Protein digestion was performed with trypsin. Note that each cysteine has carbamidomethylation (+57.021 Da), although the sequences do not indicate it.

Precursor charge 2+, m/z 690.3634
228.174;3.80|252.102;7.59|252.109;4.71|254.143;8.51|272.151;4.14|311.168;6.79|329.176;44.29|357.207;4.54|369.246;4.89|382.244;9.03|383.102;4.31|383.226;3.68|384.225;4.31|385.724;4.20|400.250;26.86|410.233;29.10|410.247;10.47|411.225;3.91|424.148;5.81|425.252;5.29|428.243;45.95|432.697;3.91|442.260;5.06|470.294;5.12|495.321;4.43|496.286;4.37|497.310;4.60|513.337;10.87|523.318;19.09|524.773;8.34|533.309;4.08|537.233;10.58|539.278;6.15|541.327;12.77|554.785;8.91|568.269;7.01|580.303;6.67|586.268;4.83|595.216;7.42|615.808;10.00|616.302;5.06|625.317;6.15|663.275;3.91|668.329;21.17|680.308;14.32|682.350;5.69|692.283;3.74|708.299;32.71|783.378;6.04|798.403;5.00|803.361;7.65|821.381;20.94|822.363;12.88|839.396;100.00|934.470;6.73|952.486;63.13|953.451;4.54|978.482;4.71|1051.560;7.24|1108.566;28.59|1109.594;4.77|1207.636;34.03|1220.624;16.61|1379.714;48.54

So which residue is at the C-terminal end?
Leucine or isoleucine (L/I).

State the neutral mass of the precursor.
1378.712 Da = 2 × (m/z − 1.00728).

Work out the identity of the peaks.
496.286 y4, 668.329 y6 +GD, 839.396 y8 +GN, 952.486 y9 +I, 1051.560 y10 +V, 1108.566 y11 +G, 554.785 y11^2, 1207.636 y12 +V, 329.176 b4, 428.243 b5 +V, 541.327 b6 +I, 568.269 b12^2, 821.381 y8-H2O, 822.363 y8-NH3, 934.470 y9-H2O, 254.143 b3-H2O, 311.168 b4-H2O, 410.233 b5-H2O, 523.318 b6-H2O, 615.808 b13-H2O^2, 616.302 b13-NH3^2, 400.250 a5, 513.337 a6, 1379.714 precursor, 252.109 int. HN, 357.207 int. TVGV, 369.246 int. VGVI

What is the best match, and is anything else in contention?
* ATVGVIGNGDHNLI (0.99)

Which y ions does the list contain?
y4, y6, y8, y9, y10, y11 and y12.

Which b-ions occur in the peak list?
b4, b5, b6 and b12.

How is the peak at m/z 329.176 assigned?
Peak at m/z 329.176, assigned b4: the first 4 residues (ATVG), charge 1+.

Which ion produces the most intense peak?
The ion observed at m/z 839.396 is y8. It represents the last 8 residues (GNGDHNLI), charge 1+.